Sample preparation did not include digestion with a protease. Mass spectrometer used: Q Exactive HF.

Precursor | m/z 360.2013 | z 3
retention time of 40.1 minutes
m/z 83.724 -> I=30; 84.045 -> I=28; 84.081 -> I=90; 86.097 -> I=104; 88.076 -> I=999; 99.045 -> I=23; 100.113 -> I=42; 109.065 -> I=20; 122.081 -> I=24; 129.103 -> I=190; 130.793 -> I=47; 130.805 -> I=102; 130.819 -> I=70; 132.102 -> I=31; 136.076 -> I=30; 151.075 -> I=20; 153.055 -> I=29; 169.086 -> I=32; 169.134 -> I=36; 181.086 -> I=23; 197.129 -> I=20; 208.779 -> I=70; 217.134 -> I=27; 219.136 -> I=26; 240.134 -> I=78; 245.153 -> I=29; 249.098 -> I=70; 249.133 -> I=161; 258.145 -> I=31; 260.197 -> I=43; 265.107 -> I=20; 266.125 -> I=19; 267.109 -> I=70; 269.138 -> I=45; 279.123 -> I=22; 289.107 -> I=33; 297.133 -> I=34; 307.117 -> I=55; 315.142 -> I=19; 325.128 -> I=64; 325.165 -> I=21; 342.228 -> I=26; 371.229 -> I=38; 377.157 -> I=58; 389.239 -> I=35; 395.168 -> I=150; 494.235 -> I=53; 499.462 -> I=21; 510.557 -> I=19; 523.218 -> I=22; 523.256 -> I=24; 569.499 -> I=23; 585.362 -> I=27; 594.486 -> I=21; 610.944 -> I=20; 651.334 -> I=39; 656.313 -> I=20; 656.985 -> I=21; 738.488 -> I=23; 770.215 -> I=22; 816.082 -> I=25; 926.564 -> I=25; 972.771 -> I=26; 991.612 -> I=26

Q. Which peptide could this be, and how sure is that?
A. EHQVPVEKL
Estimated confidence: 0.99

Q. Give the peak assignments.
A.
m/z 84.045: Imm-E-H2O
m/z 84.081: Imm-K-NH3
m/z 86.097: Imm-L/I
m/z 132.102: y1
m/z 249.098: b2-H2O
m/z 260.197: y2
m/z 267.109: b2
m/z 371.229: y3-H2O
m/z 377.157: b3-H2O
m/z 389.239: y3
m/z 395.168: b3
m/z 494.235: b4
m/z 585.362: y5